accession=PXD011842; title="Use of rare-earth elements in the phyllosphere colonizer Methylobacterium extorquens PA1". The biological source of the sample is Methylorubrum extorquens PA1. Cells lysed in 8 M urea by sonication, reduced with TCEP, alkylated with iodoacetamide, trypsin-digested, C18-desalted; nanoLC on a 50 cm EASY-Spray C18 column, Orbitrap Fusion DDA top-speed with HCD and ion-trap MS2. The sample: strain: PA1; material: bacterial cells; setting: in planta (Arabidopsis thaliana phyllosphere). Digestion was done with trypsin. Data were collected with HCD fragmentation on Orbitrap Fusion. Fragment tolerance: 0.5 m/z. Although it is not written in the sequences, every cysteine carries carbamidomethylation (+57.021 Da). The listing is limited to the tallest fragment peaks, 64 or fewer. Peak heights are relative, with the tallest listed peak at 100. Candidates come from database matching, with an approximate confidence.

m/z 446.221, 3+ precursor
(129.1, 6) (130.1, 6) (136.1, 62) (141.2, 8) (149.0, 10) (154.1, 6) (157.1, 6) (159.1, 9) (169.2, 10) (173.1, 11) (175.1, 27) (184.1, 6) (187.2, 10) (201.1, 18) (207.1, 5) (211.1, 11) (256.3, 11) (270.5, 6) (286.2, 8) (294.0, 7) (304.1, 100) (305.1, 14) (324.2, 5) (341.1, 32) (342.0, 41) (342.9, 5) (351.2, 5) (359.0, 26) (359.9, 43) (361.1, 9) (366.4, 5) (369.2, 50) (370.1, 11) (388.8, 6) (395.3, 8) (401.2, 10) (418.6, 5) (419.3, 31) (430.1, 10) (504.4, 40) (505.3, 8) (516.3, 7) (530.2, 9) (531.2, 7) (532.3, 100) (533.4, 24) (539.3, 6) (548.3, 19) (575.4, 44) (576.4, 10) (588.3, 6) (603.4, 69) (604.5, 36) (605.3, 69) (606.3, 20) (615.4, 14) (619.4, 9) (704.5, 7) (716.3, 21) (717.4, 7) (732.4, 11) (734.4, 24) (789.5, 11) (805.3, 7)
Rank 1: RVIYAEGEDER (99%)
Molecular formula: C56H89N17O21
Share of listed intensity explained: 61%
Cleavages seen: 9 of 10
Neutral mass: 1335.641 Da
Order taken from the database: R1-V2
Fragment annotation: a1 = 129.1, immonium Y = 136.1, y1-H2O = 157.1, y1 = 175.1, b2 = 256.3, y2-H2O = 286.2, y2 = 304.1, b3-H2O = 351.2, b3 = 369.2, b3 isotope = 370.1, b7^2+ = 395.3, y3-H2O = 401.2, y3 = 419.3, b4 = 532.3, b4 isotope = 533.4, y4 = 548.3, b5 = 603.4, b5 isotope = 604.5, y5 = 605.3, y5 isotope = 606.3, y6-H2O = 716.3, y6-H2O isotope = 717.4, b6 = 732.4, y6 = 734.4, b7 = 789.5, y7 = 805.3